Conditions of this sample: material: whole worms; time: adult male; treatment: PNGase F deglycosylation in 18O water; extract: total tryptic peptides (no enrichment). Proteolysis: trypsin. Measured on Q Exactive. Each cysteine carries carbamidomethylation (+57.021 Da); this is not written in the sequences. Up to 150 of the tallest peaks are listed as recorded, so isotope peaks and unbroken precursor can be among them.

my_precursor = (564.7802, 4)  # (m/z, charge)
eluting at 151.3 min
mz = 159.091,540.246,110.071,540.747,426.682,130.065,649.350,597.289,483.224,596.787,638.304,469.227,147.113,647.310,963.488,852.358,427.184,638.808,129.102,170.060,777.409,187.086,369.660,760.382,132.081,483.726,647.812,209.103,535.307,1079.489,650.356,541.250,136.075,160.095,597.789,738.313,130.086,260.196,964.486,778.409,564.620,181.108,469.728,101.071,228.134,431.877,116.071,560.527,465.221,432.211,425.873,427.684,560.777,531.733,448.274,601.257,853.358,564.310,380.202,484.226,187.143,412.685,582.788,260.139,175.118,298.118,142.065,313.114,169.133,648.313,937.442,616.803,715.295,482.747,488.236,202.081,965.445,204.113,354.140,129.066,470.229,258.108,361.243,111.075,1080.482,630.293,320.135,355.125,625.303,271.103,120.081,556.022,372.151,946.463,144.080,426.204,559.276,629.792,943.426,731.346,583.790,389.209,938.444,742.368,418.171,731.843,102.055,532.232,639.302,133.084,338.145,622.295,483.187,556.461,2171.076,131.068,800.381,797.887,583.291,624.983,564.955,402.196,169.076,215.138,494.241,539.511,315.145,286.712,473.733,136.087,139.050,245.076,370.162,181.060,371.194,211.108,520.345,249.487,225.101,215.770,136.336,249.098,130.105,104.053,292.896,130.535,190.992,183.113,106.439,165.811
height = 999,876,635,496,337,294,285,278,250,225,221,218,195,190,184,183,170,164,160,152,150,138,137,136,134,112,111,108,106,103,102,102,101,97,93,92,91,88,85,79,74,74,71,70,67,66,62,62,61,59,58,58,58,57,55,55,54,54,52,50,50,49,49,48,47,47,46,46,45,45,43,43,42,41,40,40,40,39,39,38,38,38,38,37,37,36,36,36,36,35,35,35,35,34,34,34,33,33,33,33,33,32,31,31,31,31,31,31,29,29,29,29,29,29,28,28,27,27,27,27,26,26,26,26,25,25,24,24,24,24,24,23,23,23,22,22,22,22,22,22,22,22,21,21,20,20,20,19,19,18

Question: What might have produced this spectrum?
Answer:
1) HAEREDNINLTWQNSSTLK, high, 99%

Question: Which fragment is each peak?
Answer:
101.071	immonium Q
102.055	immonium E
110.071	immonium H
111.075	immonium H isotope
129.102	y1-H2O
130.086	y1-NH3
130.105	y1-H2O isotope
147.113	y1
159.091	immonium W
160.095	immonium W isotope
181.108	a2
187.143	int. LT-CO
202.081	int. NS
209.103	b2
215.138	int. LT
228.134	int. NI
245.076	int. ED
260.196	y2
315.145	int. WQ
320.135	b3-H2O
338.145	b3
361.243	y3
369.660	b6 2+
370.162	b6 2+ isotope
380.202	y7-H2O 2+
389.209	y7 2+
418.171	b7-NH3 2+
426.682	b7 2+
427.184	b7 2+ isotope
427.684	b7 2+ 2nd isotope
431.877	b11 3+
432.211	b11 3+ isotope
448.274	y4
473.733	y8-NH3 2+
483.224	b8 2+
483.726	b8 2+ isotope
484.226	b8 2+ 2nd isotope
494.241	b4
531.733	b9-NH3 2+
532.232	b9-NH3 2+ isotope
535.307	y5
540.246	b9 2+
540.747	b9 2+ isotope
541.250	b9 2+ 2nd isotope
560.527	parent-NH3 4+
560.777	parent-NH3 4+ isotope
596.787	b10 2+
597.289	b10 2+ isotope
597.789	b10 2+ 2nd isotope
638.304	b11-H2O 2+
638.808	b11-H2O 2+ isotope
647.310	b11 2+
647.812	b11 2+ isotope
648.313	b11 2+ 2nd isotope
649.350	y6
650.356	y6 isotope
731.346	b12-H2O 2+
731.843	b12-H2O 2+ isotope
738.313	b6
760.382	y7-NH3
777.409	y7
778.409	y7 isotope
852.358	b7
853.358	b7 isotope
937.442	a8
938.444	a8 isotope
946.463	y8-NH3
963.488	y8
964.486	y8 isotope
965.445	b8
1079.489	b9

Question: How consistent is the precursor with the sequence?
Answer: With a calculated m/z of 564.7805, the error comes to -0.6 ppm.

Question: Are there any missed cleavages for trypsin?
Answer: 1 left uncut: after R4.

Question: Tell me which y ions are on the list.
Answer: y1, y2, y3, y4, y5, y6, y7 and y8.